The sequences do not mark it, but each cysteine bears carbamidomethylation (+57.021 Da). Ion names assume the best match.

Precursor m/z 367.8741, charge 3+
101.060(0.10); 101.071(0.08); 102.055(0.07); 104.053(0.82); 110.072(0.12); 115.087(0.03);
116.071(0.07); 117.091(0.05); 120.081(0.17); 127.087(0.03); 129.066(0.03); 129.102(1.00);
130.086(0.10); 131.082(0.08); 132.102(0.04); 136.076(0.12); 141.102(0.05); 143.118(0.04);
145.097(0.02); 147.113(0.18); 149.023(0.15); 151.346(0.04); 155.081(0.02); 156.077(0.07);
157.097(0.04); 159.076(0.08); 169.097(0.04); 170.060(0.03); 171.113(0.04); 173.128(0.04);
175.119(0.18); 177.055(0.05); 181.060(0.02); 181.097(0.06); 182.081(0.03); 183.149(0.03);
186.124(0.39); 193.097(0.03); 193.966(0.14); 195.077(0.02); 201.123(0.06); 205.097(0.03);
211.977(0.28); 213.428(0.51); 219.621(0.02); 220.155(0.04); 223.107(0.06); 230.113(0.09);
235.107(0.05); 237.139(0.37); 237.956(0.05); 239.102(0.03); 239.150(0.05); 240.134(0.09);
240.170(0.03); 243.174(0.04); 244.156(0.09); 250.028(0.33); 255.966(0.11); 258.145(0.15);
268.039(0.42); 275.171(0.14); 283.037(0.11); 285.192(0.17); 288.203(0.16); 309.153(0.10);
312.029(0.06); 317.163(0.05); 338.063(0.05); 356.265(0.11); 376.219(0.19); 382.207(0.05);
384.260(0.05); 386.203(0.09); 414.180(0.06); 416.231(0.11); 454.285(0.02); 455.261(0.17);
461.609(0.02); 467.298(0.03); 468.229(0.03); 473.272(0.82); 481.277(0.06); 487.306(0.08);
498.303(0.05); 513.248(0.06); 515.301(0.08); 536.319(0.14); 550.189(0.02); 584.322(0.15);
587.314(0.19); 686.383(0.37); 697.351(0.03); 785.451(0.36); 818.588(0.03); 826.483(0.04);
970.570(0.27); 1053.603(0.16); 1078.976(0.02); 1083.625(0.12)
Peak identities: 147.113 [y1] | 275.171 [y2] | 376.219 [y3] | 473.272 [y4] | 237.139 [y4²⁺] | 587.314 [y5] | 686.383 [y6] | 785.451 [y7] | 970.570 [y9] | 317.163 [b3] | 416.231 [b4] | 515.301 [b5] | 129.102 [y1-H2O] | 130.086 [y1-NH3] | 258.145 [y2-NH3] | 455.261 [y4-H2O] | 487.306 [a5] | 285.192 [internal-GKV] | 384.260 [internal-GKVV] | 101.071 [immonium Q] | 104.053 [immonium M]
Proposed peptide: MGKVVNPTQK [99%]
PTMs: none
Formula: C47H84N14O14S
Calculated mass: 1100.6012 Da
Matched intensity: 46%
Bonds covered: 8 of 9
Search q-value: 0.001
Source protein: Alpha-1-antitrypsin (SERPINA1, P01009)
Position in protein: 409-418
Organism: Homo sapiens
Observed mass: 1100.600 Da
Cleavage: one end was not made by the enzyme

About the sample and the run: The origin of the sample is Homo sapiens. Sample conditions: strain: HEK293; material: cell lysate pull-down (bound fraction); extract: nanotrap immunoprecipitation. Protein digestion was performed with trypsin. Tandem mass spectra were obtained on Q Exactive HF. The peak lists were processed by MaxQuant, which moves fragments of known charge to their 1+ m/z.